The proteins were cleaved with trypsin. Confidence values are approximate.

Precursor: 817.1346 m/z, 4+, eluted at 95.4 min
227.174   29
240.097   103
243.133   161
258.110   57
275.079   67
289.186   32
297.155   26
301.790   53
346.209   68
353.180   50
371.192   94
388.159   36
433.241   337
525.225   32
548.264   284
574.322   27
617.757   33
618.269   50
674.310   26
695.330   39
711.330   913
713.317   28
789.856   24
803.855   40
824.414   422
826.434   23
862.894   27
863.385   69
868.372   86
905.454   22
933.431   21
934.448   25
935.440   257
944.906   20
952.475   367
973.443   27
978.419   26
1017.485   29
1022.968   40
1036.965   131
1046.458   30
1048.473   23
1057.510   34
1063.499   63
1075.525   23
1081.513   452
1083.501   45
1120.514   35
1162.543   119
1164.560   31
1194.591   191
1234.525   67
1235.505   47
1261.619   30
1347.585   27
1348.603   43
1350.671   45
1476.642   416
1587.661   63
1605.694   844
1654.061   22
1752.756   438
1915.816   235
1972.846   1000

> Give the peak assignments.
b17	1972.846
y7	711.330
b14	1605.694
y10	1081.513
b15	1752.756
y8	824.414
b13	1476.642
y9	952.475
y5	433.241
y6	548.264
y9-NH3	935.440
b16	1915.816
y11	1194.591
internal-LE	243.133
internal-EQ-H2O	240.097
internal-LEQ	371.192
b15-NH3^2+	868.372
y4	346.209
b11	1234.525
b2	275.079
y10-H2O	1063.499
b14-H2O	1587.661
internal-EQ	258.110
internal-LEQ-H2O	353.180
y13	1350.671
b6	695.330
b3	388.159
b11^2+	617.757
b4	525.225
y3	289.186
b12	1347.585
b17-NH3^2+	978.419
b12^2+	674.310
y9-H2O	934.448
b9	1048.473
b8	933.431

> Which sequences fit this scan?
NC[Carbamidomethyl]LHGLTHDADLEEFYGVLEQLYDSGAAK (prob. 0.99)

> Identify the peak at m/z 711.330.
The ion observed at m/z 711.330 is y7. It represents the last 7 residues (YDSGAAK), charge 1+.

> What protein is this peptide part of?
Calpain catalytic domain-containing protein (SMACR_04079, A0A8S8ZMG9), residues 108 to 136.

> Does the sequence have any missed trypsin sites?
No site was missed.